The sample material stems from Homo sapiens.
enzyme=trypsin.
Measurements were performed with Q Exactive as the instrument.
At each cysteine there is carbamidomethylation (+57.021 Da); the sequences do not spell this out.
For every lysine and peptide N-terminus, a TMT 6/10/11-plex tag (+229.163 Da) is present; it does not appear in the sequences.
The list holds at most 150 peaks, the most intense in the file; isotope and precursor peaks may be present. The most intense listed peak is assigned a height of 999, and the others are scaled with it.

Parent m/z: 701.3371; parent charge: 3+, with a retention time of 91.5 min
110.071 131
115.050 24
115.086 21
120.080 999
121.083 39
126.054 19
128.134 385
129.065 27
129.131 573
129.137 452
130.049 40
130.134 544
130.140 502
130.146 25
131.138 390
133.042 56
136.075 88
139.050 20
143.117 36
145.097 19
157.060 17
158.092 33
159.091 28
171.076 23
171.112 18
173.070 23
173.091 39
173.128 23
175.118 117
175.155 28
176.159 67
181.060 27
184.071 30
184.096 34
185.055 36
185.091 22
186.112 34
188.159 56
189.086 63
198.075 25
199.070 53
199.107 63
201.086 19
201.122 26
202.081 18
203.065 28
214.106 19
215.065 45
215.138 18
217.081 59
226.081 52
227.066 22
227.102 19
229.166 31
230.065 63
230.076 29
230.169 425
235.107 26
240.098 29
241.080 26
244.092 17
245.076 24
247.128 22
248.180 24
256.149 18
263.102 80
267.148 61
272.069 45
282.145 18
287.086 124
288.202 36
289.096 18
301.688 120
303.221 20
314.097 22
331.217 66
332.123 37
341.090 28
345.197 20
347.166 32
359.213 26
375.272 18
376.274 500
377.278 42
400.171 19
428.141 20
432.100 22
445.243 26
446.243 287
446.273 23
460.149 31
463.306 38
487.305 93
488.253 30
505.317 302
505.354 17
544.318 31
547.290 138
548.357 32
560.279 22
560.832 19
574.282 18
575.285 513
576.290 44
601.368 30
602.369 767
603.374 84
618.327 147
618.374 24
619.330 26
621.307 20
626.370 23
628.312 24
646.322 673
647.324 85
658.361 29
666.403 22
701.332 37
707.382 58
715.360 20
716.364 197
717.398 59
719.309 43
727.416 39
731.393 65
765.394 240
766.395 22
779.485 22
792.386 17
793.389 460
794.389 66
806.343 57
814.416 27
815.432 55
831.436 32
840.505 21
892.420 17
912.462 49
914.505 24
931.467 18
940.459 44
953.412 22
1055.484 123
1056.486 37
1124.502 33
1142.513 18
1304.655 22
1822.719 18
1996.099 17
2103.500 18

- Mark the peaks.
    376.274 y1
  505.317 y2
  602.369 y3
  301.688 y3 2+
  717.398 y4
  831.436 y5
  331.217 b1
  446.243 b2
  575.285 b3
  646.322 b4
  793.389 b5
  940.459 b6
  1055.484 b7
  1142.513 b8
  487.305 y2-H2O
  814.416 y5-NH3
  628.312 b4-H2O
  1124.502 b8-H2O
  303.221 a1
  547.290 a3
  618.327 a4
  765.394 a5
  912.462 a6
  701.332 prec 3+
  173.091 internal-EA-CO
  185.055 internal-DS-H2O
  189.086 internal-SE-CO
  199.070 internal-SE-H2O
  199.107 internal-PE-CO
  201.086 internal-EA
  202.081 internal-ND-CO
  203.065 internal-DS
  217.081 internal-SE
  226.081 internal-EN-H2O
  227.066 internal-DE-H2O
  227.102 internal-PE
  230.076 internal-ND
  235.107 internal-FD-CO
  244.092 internal-EN
  245.076 internal-DE
  263.102 internal-FD
  120.080 immonium F
  230.169 whole tag
  128.134 reporter ion
  129.131 reporter ion
  129.137 reporter ion
  130.134 reporter ion
  130.140 reporter ion
  130.146 reporter ion
  131.138 reporter ion
  121.083 immonium F iso1
  377.278 y1 iso1
  576.290 b3 iso1
  603.374 y3 iso1
  619.330 a4 iso1
  647.324 b4 iso1
  766.395 a5 iso1
  794.389 b5 iso1
  1056.486 b7 iso1

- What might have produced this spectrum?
  TDEAFFDSENDPEK
P(correct): 99%
Probable second peptide in the scan: EELDVVEESHYIQQR (3+), giving y1 175.118, b2 488.253, y4 544.318, y5 707.382, b4 716.364, b5 815.432, b6 914.505, y7 931.467